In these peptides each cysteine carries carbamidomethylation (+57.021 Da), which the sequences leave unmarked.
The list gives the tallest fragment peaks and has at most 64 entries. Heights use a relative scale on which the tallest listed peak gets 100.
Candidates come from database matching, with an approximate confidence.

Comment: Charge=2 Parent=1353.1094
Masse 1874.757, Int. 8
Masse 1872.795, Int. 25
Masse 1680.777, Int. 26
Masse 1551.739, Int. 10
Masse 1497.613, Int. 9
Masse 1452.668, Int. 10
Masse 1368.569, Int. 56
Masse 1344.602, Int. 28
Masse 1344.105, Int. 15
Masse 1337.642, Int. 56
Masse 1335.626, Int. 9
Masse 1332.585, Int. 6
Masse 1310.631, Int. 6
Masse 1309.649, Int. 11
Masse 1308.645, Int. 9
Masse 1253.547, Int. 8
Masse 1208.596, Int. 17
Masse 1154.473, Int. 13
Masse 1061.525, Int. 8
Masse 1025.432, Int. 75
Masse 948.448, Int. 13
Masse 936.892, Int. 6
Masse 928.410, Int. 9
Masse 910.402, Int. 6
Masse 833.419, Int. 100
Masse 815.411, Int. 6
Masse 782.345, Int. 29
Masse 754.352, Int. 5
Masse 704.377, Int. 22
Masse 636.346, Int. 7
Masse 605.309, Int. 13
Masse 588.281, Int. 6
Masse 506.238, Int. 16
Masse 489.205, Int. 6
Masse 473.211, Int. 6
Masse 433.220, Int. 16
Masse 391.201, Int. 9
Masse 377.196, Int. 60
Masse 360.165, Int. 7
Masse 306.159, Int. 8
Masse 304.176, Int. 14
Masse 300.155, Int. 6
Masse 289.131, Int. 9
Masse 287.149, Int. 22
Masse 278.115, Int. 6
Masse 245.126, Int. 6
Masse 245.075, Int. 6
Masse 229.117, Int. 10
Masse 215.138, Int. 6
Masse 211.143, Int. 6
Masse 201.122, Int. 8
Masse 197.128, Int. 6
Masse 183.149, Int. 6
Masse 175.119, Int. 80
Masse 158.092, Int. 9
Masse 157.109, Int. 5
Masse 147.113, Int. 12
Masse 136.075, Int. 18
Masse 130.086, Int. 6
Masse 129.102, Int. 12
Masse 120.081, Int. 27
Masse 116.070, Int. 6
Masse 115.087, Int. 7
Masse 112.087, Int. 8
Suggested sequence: FREGYEQDEVDEFLDEVVEAMR - 99%
Monoisotopic mass: 2704.1963 Da
Precursor mass error: +2.9 ppm
Matched intensity: 85%
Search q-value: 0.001
Precursor neutral mass: 2704.204 Da
Residues whose order the peaks leave open: F1-R2, G4-E6
Assignments:
175.119 y1
306.159 y2
377.196 y3
506.238 y4
605.309 y5
704.377 y6
833.419 y7
948.448 y8
1061.525 y9
1208.596 y10
1337.642 y11
1452.668 y12
1551.739 y13
1680.777 y14
304.176 b2
433.220 b3
782.345 b6
910.402 b7
1025.432 b8
1154.473 b9
1253.547 b10
1368.569 b11
1497.613 b12
1872.795 b15
936.892 b15²⁺
157.109 y1-H2O
158.092 y1-NH3
289.131 y2-NH3
360.165 y3-NH3
588.281 y5-NH3
815.411 y7-H2O
287.149 b2-NH3
473.211 b4-NH3
754.352 a6
1344.105 p-H2O²⁺
1344.602 p-NH3²⁺
201.122 int EV-CO
229.117 int EV
245.075 int DE
300.155 int VEA
112.087 imm R-NH3
120.081 imm F
136.075 imm Y

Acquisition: Conditions of this sample: organism: Homo sapiens; material: dental calculus; extract: EDTA demineralization, FASP tryptic digest. Protease: trypsin. Acquisition was done on Q Exactive HF.